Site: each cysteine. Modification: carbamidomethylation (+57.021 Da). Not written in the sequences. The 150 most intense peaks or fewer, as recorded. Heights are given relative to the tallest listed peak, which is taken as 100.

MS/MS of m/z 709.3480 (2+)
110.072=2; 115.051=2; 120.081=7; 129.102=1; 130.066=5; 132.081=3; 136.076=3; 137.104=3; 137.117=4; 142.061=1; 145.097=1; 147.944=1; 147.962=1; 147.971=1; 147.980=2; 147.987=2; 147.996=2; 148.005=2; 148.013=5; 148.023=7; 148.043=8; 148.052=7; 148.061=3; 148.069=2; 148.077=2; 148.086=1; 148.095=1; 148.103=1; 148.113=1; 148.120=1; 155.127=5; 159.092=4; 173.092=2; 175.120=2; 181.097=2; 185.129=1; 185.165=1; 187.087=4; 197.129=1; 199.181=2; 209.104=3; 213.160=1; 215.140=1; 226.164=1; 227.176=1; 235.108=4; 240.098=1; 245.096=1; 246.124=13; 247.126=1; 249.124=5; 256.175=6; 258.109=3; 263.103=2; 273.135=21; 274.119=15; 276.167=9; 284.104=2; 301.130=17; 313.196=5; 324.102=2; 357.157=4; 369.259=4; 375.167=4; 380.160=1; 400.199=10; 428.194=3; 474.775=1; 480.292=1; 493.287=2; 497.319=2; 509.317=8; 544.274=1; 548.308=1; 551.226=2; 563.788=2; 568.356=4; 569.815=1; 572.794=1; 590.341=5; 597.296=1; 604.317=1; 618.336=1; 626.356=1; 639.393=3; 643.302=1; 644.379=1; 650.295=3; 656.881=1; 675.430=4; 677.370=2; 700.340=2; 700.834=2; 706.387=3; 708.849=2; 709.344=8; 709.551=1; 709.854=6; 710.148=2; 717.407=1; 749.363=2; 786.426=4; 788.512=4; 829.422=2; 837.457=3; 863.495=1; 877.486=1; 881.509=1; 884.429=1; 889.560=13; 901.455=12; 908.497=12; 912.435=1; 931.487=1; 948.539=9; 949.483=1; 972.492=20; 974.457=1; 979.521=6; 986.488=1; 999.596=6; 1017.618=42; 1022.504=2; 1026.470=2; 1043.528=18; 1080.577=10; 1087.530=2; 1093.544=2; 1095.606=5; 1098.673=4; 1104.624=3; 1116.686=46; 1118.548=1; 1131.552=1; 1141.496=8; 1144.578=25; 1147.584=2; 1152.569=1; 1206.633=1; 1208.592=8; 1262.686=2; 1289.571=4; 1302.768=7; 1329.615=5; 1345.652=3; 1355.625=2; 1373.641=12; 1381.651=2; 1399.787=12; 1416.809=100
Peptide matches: {"SWTAADM[Oxidation]AAQITK[Label:13C(6)15N(2)]": 0.99}
Mods: oxidation on M7 and a heavy SILAC label on K13
Chemical formula: C54[13C]6H96N14[15N]2O21S
Calculated mass: 1416.6799 Da
Error: +1.1 ppm
Bond coverage: 11 of 12
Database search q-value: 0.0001
Order not shown by the fragments: S1-W2
Annotated peaks: y1 155.127, y2 256.175, y3 369.259, y4 497.319, y5 568.356, y6 639.393, y7 786.426, y8 901.455, y9 972.492, y10 1043.528, y11 1144.578, y11^2 572.794, b2 274.119, b3 375.167, y1-H2O 137.117, y4-NH3 480.292, y8-CH4SO 837.457, y8-NH3 884.429, y9-CH4SO 908.497, y11-CH4SO 1080.577, y11-H2O^2 563.788, b3-H2O 357.157, b4-H2O 428.194, a2 246.124, p-H2O^2 700.340, p^2 709.344, AAD internal 258.109, imm(W) 159.092, a2 M+1 247.126

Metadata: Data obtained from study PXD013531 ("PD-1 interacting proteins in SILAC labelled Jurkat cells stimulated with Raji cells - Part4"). Sample species: Homo sapiens. Sample details: strain: Jurkat T cells with heavy-labelled Raji B cells; material: PD-1-OST affinity-purified complexes from cell lysate; extract: Strep-Tactin affinity purification. The protease used was trypsin. Source instrument: Orbitrap Fusion Lumos. These are deconvoluted peaks, so an ion of higher charge, the precursor included, can appear at its 1+ m/z.